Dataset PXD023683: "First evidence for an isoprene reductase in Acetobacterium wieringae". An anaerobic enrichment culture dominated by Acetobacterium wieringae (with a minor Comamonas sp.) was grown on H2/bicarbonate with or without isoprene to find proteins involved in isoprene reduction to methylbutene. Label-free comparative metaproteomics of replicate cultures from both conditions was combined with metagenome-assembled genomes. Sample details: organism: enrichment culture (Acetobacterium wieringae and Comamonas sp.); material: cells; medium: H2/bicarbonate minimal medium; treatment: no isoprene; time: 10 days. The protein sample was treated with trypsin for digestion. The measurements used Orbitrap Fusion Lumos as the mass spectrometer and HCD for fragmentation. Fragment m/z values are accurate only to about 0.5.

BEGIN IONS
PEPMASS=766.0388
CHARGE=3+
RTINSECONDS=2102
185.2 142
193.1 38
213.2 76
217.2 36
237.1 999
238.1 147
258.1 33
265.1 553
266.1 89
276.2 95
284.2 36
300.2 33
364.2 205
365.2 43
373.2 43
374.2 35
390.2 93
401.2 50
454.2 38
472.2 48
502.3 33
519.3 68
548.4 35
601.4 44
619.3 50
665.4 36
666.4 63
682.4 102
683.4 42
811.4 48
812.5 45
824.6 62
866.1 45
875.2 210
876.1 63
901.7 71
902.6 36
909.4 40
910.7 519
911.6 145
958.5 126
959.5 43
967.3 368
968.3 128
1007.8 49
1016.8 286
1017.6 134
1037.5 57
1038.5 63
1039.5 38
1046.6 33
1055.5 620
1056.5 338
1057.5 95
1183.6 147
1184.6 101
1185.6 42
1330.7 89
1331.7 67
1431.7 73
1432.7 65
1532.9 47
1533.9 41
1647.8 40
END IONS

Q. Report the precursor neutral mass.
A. 2295.095 Da, obtained as 3 × (m/z − 1.00728).

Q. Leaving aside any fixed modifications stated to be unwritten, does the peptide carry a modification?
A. No.

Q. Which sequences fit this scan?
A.
1. TYVIATDTTFKPFEYENEK [confident]

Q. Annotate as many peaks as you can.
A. 237.1: a2, 258.1: y2-H2O, 265.1: b2, 276.2: y2, 364.2: b3, 365.2: b3 isotope, 373.2: y3-NH3, 390.2: y3, 502.3: y4-NH3, 519.3: y4, 548.4: b5, 682.4: y5, 683.4: y5 isotope, 811.4: y6, 824.6: y13 2+, 875.2: y14 2+, 910.7: y15 2+, 958.5: y7, 959.5: y7 isotope, 967.3: y16 2+, 1016.8: y17 2+, 1037.5: y8-H2O, 1038.5: y8-NH3, 1039.5: y8-NH3 isotope, 1055.5: y8, 1056.5: y8 isotope, 1183.6: y9, 1184.6: y9 isotope, 1330.7: y10, 1331.7: y10 isotope, 1431.7: y11, 1432.7: y11 isotope, 1532.9: y12, 1533.9: y12 isotope, 1647.8: y13

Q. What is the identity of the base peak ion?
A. The peak at m/z 237.1 is a2: the first 2 residues (TY), charge 1+, minus CO.

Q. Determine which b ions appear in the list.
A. b2, b3 and b5.